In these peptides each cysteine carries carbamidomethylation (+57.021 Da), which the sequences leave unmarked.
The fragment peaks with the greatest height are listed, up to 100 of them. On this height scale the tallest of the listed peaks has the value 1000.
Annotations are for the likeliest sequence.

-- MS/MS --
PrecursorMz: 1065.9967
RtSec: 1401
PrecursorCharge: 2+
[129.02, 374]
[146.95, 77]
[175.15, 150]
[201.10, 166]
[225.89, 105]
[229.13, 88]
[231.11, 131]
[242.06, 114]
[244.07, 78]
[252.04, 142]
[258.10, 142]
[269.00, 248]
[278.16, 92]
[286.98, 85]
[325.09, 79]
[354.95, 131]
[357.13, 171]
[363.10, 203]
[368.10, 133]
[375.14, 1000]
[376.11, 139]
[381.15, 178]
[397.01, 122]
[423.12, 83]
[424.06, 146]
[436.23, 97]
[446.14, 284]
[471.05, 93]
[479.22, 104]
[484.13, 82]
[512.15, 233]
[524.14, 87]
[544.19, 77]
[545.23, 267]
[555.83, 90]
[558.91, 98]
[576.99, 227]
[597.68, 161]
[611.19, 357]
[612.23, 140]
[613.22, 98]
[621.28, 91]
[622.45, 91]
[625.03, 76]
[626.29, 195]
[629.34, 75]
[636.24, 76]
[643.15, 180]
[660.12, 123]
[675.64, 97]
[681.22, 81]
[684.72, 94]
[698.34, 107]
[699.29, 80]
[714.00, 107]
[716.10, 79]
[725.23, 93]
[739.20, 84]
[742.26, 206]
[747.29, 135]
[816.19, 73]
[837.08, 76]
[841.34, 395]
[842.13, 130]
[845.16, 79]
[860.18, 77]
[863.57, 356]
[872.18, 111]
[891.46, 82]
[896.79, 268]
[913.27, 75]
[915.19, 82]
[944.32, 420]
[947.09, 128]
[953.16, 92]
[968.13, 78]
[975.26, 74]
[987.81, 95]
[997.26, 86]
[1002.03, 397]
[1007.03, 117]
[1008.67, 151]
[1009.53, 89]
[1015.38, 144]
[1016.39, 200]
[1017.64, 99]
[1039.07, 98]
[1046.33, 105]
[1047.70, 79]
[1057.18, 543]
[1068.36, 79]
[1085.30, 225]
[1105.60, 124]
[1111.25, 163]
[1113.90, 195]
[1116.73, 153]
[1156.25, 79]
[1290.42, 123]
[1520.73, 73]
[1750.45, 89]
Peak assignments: 129.02 is y1-18 | 146.95 is y1 | 244.07 is b2 | 278.16 is y2 | 357.13 is y3-18 | 363.10 is b3-18 | 375.14 is y3 | 376.11 is y3+i | 381.15 is b3 | 446.14 is y4 | 484.13 is a4 | 512.15 is b4 | 545.23 is y5 | 611.19 is b5 | 612.23 is b5+i | 636.24 is b11^2 | 660.12 is y6 | 725.23 is b6-17 | 742.26 is b6 | 747.29 is y7 | 841.34 is b7 | 944.32 is y17^2 | 1008.67 is y18^2 | 1046.33 is y10 | 1057.18 is precursor-18^2 | 1068.36 is b9-17 | 1085.30 is b9 | 1290.42 is y12 | 1520.73 is y14
Plausible peptides:
* DKHMVMVDEADLSDVAPMK: 0.99
Modified residues: none
Calculated monoisotopic mass: 2129.9795 Da
Matched intensity: 43%
Bond coverage: 16 of 18
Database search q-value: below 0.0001
From protein: Integrator complex subunit 6 (IntS6, Q9W485)
Location: 640-658
Observed mass: 2129.979 Da
Stretches of unproven order: D8-E9, A10-D11

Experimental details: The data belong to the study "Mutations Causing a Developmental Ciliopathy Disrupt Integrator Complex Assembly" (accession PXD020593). Species listed for the study: Drosophila melanogaster and Homo sapiens. Conditions of this sample: strain: S2. The protease used was trypsin. What were the spectra measured on? Orbitrap Fusion. Fragment m/z values are accurate only to about 0.5.